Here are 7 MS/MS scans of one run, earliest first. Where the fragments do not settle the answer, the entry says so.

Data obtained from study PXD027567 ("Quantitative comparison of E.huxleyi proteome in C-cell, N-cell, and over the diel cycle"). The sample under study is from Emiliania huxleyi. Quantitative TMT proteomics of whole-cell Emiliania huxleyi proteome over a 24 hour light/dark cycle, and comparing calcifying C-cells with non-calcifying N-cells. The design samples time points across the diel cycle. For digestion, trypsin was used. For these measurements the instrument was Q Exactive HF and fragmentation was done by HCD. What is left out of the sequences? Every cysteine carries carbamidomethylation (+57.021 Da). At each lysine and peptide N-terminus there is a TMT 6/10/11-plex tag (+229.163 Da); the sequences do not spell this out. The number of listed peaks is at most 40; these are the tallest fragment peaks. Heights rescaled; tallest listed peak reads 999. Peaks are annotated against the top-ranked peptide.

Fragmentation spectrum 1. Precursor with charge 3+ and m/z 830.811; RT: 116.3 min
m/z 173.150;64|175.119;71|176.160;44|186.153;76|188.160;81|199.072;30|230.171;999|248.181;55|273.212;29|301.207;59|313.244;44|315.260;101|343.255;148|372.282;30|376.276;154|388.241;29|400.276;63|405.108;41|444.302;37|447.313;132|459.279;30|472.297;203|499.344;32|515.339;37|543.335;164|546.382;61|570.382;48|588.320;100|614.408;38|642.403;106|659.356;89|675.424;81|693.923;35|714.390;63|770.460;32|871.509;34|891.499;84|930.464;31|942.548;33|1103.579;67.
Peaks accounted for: y1+ +K = 376.28, y2+ +A = 447.31, y3+ +V = 546.38, y4+ +E = 675.42, y6+ +TD = 891.50, y8+ +PD = 1103.58, b1+ +L = 343.26, b2+ +E = 472.30, b3+ +A = 543.34, b4+ +V = 642.40, b5+ +Q = 770.46, b6+ +T = 871.51, b7+ +A = 942.55, b9++ +SK = 693.92, a1+ = 315.26, a2+ = 444.30, a3+ = 515.34, a4+ = 614.41, intact tag = 230.17
Candidate peptides:
1) LEAVQTASKPDTDEVAK selected as M+1 (0.99)
Modified residues: only the fixed ones; Theoretical neutral mass: 2488.3993 Da; Species: Emiliania huxleyi

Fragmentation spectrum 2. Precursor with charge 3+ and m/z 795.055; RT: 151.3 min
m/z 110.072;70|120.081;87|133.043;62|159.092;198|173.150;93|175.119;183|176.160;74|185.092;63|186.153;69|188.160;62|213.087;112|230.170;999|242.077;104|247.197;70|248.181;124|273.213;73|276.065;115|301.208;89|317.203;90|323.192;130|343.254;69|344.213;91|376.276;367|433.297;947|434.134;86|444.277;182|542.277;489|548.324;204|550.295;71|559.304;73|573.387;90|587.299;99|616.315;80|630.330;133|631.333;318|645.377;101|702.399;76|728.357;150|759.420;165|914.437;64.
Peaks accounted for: y1+ +K = 376.28, y2+ +G = 433.30, y3+ +D = 548.32, y4+ +P = 645.38, y4++ = 323.19, y5+ +G = 702.40, y6+ +G = 759.42, b1+ +N = 344.21, b3-CH4SO+ = 542.28, b4-CH4SO+ = 728.36, b5-CH4SO+ = 914.44, TGCD internal = 434.13, Imm-C(cam) = 133.04, Imm-W = 159.09, intact tag = 230.17
Candidate peptides:
1) NM[+15.9949]DWWTGCDVIGGPDGK selected as M+1 (0.70)

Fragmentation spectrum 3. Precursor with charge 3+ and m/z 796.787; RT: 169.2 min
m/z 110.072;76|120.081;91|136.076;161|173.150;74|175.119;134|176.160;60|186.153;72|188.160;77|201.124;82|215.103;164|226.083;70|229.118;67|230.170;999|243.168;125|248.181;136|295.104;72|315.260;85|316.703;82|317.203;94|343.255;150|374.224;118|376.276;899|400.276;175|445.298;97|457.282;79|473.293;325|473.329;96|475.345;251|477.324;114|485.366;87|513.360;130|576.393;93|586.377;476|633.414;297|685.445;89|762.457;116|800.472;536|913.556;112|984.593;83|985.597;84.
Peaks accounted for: y1+ +K = 376.28, y2+ +V = 475.35, y3+ +T = 576.39, y4+ +G = 633.41, y5+ +E = 762.46, b2+ +GS = 374.22, b3+ +V = 473.29, b4+ +I = 586.38, b5+ +V = 685.45, b6+ +D = 800.47, b7+ +L = 913.56, b8+ +A = 984.59, a3+ = 445.30, TV internal = 201.12, VD internal = 215.10, DL internal = 229.12, intact tag = 230.17, b8+ isotope = 985.60
Candidate peptides:
1) GSVIVDLAAQNGGNVEGTVK selected as M+2 (0.98)
Modified residues: only the fixed ones; Theoretical neutral mass: 2385.3269 Da

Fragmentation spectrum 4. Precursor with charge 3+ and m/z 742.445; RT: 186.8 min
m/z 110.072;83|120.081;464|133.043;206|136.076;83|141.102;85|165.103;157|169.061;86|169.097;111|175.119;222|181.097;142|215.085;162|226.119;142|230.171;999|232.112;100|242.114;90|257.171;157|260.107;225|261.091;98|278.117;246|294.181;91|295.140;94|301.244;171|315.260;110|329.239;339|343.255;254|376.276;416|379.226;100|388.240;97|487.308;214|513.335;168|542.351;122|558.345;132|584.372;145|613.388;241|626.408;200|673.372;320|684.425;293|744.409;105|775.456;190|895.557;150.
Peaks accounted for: y1+ +K = 376.28, y2+ +H = 513.34, y2++ = 257.17, y3+ +A = 584.37, y6+ +PTL = 895.56, b1+ +I = 343.26, b5+ = 775.46, a1+ = 315.26, Imm-H = 110.07, Imm-Y = 136.08, intact tag = 230.17
Candidate peptides:
1) IPYTAIEGGVVPTLAHK selected as M+1 (0.90)
Modified residues: only the fixed ones; Theoretical neutral mass: 2223.3033 Da

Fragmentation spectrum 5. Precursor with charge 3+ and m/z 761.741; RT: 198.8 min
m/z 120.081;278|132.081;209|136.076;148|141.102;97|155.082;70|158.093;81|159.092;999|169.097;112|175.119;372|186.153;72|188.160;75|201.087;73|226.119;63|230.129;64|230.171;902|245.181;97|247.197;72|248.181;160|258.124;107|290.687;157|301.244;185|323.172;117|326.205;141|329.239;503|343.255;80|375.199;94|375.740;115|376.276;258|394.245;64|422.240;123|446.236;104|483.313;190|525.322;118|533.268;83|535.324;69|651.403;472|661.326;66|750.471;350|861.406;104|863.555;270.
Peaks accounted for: y1+ +R = 175.12, y3+ +AE = 375.20, y4+ +A = 446.24, y5+ +S = 533.27, y6+ +Q = 661.33, y8+ +AE = 861.41, b1+ +V = 329.24, b3+ +PG = 483.31, b5+ +PA = 651.40, b6+ +V = 750.47, b7+ +I = 863.56, y1-NH3+ = 158.09, a1+ = 301.24, PA-CO internal = 141.10, PG internal = 155.08, PA internal = 169.10, AE internal = 201.09, GPA internal = 226.12, WA-CO internal = 230.13, WA internal = 258.12, PGPA internal = 323.17, PGPAV internal = 422.24, PGPAVI internal = 535.32, Imm-W = 159.09, intact tag = 230.17
Candidate peptides:
1) VPGPAVIWASDVAEQSAAER selected as M+1 (0.99)
Modified residues: only the fixed ones; Theoretical neutral mass: 2281.1906 Da

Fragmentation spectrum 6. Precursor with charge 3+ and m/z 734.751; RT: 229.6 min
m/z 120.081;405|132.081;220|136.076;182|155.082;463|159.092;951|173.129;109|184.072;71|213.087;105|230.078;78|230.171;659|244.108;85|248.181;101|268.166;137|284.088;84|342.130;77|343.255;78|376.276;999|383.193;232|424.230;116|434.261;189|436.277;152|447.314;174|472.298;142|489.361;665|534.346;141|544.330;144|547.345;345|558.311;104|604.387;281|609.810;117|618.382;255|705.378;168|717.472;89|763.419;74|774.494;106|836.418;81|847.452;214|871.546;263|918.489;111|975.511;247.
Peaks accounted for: y1+ +K = 376.28, y2+ +I = 489.36, y3+ +D = 604.39, y4+ +L = 717.47, y5+ +G = 774.49, y6+ +P = 871.55, y6++ = 436.28, b2+ +GF = 434.26, b3+ +L = 547.35, b4+ +A = 618.38, b6+ +ND = 847.45, b7+ +A = 918.49, b8+ +G = 975.51, PG internal = 155.08, ND internal = 230.08, GW internal = 244.11, GLP internal = 268.17, PGLD internal = 383.19, Imm-F = 120.08, Imm-W = 159.09, intact tag = 230.17
Candidate peptides:
1) GFLANDAGWGLPGLDIK (0.99)
Modified residues: only the fixed ones; Theoretical neutral mass: 2201.2250 Da

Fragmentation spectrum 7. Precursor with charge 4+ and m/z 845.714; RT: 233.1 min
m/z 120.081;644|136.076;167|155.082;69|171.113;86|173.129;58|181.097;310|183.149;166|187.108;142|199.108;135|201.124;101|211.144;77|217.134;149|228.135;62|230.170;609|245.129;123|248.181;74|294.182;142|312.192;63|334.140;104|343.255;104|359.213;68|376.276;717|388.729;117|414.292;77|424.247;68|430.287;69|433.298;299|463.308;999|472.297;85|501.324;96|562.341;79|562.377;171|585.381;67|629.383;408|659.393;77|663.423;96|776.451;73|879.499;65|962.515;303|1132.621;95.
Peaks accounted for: y1+ +K = 376.28, y2+ +S = 463.31, y3+ +V = 562.38, y4+ +T = 663.42, y6+ +SE = 879.50, b1+ +L = 343.26, b2+ +S = 430.29, b3+ +A = 501.32, b4+ +Q = 629.38, b5+ +F = 776.45, b7+ +AD = 962.52, b9+ +LG = 1132.62, PG internal = 155.08, LG internal = 171.11, LS-CO internal = 173.13, PT-H2O internal = 181.10, IP-CO internal = 183.15, VS internal = 187.11, PT internal = 199.11, LS internal = 201.12, IP internal = 211.14, FP-CO internal = 217.13, FP internal = 245.13, IPT-H2O internal = 294.18, IPT internal = 312.19, FAD internal = 334.14, Imm-F = 120.08, intact tag = 230.17
Candidate peptides:
1) LSAQFADLGIPTIFPPGSSSNGLSETVSK selected as M+1 (0.90)
Modified residues: only the fixed ones; Theoretical neutral mass: 3377.8124 Da; Species: Emiliania huxleyi